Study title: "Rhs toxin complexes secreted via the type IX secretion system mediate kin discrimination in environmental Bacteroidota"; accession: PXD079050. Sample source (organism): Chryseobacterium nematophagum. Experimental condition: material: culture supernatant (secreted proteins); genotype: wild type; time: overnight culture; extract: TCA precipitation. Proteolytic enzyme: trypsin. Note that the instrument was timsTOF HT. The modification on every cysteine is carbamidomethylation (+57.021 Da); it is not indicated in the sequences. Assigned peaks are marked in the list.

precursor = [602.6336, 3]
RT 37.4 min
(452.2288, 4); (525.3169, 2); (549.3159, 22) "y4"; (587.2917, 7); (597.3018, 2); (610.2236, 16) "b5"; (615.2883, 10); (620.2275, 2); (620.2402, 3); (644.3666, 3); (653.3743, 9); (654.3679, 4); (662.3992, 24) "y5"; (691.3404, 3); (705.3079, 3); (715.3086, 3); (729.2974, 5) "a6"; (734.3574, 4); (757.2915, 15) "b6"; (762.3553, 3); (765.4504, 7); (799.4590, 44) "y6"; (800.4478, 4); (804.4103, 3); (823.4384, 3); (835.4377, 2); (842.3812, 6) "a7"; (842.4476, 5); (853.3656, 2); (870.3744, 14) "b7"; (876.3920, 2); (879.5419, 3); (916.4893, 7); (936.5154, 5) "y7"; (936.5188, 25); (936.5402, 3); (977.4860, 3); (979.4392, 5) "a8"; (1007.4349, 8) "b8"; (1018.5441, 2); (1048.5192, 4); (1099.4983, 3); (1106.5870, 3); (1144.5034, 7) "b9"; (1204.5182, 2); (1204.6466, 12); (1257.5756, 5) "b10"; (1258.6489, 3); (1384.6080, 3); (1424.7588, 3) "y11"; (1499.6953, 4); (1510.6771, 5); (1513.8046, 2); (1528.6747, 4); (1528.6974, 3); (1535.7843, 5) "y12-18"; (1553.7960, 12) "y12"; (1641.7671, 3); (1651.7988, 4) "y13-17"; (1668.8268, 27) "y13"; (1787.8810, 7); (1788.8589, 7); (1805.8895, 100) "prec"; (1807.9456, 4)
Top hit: HDENNFIHHLVQFR
Probability: 0.99
PTMs: none
Precursor error: +1.8 ppm
Cleavages seen: 9 of 13
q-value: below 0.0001
Precursor neutral mass: 1804.879 Da